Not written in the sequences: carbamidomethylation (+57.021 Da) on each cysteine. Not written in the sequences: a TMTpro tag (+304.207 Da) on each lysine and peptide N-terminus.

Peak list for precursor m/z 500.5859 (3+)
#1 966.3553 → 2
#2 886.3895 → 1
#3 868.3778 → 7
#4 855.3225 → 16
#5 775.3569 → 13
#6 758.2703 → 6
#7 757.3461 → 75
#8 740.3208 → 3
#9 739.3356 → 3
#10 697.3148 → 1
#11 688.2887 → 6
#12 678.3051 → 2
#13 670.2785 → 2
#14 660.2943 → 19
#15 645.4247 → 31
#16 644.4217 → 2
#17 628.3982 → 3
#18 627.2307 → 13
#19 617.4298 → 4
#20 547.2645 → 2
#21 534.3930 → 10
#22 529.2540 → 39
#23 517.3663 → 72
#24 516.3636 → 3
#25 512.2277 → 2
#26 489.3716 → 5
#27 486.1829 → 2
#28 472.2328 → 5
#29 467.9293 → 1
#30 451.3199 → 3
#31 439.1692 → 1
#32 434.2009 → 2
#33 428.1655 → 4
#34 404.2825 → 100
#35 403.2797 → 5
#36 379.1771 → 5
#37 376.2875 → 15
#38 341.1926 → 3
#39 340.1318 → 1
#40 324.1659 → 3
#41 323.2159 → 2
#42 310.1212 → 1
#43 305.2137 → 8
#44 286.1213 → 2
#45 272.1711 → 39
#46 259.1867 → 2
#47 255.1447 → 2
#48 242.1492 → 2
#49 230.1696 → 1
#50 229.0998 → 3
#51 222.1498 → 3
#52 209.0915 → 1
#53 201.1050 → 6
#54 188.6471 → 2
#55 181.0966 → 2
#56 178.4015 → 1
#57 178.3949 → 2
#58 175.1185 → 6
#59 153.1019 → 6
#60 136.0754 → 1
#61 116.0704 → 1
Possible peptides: {"VIQPMGMS(+79.97)PR": 0.99}
Calculated monoisotopic mass: 1498.7362 Da
Share of listed intensity explained: 83%
Bonds covered: 8 of 9
Protein match: Chaperone Ric-8A (RIC8A, Q9NPQ8)
Identified fragments:
| m/z | ion |
|---|---|
| 404.2825 | b(1) |
| 757.3461 | y(7)-H3PO4 |
| 517.3663 | b(2) |
| 529.2540 | y(5)-H3PO4 |
| 272.1711 | y(2) |
| 645.4247 | b(3) |
| 660.2943 | y(6)-H3PO4 |
| 855.3225 | y(7) |
| 376.2875 | a(1) |
| 627.2307 | y(5) |
| 305.2137 | whole tag |
| 758.2703 | y(6) |
| 201.1050 | int PM-CO |
| 175.1185 | y(1) |
| 489.3716 | a(2) |
| 379.1771 | y(7)-H3PO4++ |
| 472.2328 | y(4)-H3PO4 |
| 428.1655 | y(7)++ |
| 617.4298 | a(3) |
| 229.0998 | int PM |
| 341.1926 | y(3)-H3PO4 |
| 628.3982 | b(3)-NH3 |
| 242.1492 | int IQ |
| 255.1447 | y(2)-NH3 |
| 286.1213 | int PMG |
| 966.3553 | y(8)-NH3 |
| 467.9293 | parent-H3PO4+++ |
| 439.1692 | y(3) |

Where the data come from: Sample source (organism): Homo sapiens. The sample: extract: phosphopeptide enrichment (Fe-NTA). Digestion was done with trypsin. MS2 spectra: HCD, acquired on Orbitrap Fusion Lumos.